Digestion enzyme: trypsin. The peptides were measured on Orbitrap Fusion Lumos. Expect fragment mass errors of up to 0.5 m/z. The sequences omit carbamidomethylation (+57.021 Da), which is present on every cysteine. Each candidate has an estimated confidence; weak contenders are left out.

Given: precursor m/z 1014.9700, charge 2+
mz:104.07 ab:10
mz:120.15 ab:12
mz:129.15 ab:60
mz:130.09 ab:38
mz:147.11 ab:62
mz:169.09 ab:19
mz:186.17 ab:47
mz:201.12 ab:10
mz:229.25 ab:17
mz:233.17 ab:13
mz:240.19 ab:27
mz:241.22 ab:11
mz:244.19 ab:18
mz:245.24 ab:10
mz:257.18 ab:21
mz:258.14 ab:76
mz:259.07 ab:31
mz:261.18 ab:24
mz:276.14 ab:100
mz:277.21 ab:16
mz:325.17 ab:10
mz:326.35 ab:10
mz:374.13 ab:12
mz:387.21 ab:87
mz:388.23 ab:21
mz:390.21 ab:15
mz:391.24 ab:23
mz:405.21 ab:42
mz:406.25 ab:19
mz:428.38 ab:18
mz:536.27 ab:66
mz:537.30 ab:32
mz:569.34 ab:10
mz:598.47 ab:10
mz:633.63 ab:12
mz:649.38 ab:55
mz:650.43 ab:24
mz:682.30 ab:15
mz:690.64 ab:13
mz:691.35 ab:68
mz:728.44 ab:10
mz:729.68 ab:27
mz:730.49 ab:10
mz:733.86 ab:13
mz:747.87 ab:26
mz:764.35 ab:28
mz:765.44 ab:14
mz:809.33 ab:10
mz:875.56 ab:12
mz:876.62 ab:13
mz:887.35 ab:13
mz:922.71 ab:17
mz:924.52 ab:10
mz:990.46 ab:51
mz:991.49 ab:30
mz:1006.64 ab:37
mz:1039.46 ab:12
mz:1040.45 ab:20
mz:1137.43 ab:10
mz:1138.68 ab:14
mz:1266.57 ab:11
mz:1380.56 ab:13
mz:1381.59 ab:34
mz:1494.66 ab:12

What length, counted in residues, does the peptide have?
17 residues.

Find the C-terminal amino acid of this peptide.
Lysine, symbol K.

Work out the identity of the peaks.
* 104.07 = imm. M
* 120.15 = imm. F
* 129.15 = y1-H2O
* 147.11 = y1
* 169.09 = b2-NH3
* 186.17 = b2
* 240.19 = b3-NH3
* 257.18 = b3
* 258.14 = y2-H2O
* 276.14 = y2
* 387.21 = y3-H2O
* 405.21 = y3
* 536.27 = y4
* 537.30 = y4 13C
* 649.38 = y5
* 650.43 = y5 13C
* 728.44 = b7
* 764.35 = y6
* 765.44 = y6 13C
* 875.56 = b8
* 922.71 = y15^2+
* 990.46 = b9
* 991.49 = b9 13C
* 1039.46 = y8
* 1137.43 = b10 or y9-NH3
* 1380.56 = b12

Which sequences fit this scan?
GQASLDRFDFQDLMEEK [firm, 99%]

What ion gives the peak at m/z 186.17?
The signal at m/z 186.17 corresponds to b2, namely the first 2 residues (GQ), charge 1+.

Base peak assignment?
The peak at m/z 276.14 is y2: the last 2 residues (EK), charge 1+.

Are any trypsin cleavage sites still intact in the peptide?
Uncut after R7; total 1.